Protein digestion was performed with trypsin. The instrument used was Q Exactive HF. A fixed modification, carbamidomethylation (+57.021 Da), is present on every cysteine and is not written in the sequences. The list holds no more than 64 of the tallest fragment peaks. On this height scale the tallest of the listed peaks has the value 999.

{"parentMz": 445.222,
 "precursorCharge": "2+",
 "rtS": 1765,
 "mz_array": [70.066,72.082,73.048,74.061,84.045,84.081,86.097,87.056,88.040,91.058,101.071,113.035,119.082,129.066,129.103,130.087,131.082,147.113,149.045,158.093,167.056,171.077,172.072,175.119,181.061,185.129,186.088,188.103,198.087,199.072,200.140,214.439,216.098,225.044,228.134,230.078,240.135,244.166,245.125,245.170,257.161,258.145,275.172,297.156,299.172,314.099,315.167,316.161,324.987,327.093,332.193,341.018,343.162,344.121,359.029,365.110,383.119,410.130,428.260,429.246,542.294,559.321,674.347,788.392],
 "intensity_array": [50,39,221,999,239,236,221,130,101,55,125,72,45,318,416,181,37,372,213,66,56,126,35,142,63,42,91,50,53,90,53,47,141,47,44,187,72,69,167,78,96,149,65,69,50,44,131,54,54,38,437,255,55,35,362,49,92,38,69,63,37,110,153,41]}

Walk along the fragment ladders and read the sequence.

The 2+ precursor ion, m/z 445.222, has neutral mass 888.429 Da.

The y-ion series, read from the C-terminus, with a start of 19.018 (water plus a proton):
y1 147.113: +128.095 = K
y2 275.172: +128.059 = Q
y3 332.193: +57.021 = G
y5 559.321: +227.128 = possibly A + R, or L/I + N, or Q + V
y6 674.347: +115.026 = D
y7 788.392: +114.045 = N
Delta mass, final y ion to intact peptide (MH+): 101.04 = T

Result: TND(227.128 Da)GQK, incomplete where a mass is shown.

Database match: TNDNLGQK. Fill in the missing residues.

227.128: NL, 227.127 by calculation
The whole peptide comes to 888.430 Da, against 888.429 measured.

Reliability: 99%
Peak annotations: 74.061: a1 | 84.045: imm(Q-NH3) | 84.081: imm(K-NH3) | 86.097: imm(L/I) | 87.056: imm(N) | 88.040: imm(D) | 101.071: imm(Q) | 129.103: y1-H2O | 130.087: y1-NH3 | 147.113: y1 | 188.103: a2 | 198.087: b2-H2O | 199.072: b2-NH3 | 216.098: b2 | 257.161: y2-H2O | 258.145: y2-NH3 | 275.172: y2 | 299.172: internal-LGQ | 314.099: b3-NH3 | 315.167: y3-NH3 | 332.193: y3 | 343.162: internal-DNL | 344.121: internal-NDN | 542.294: y5-NH3 | 559.321: y5 | 674.347: y6 | 788.392: y7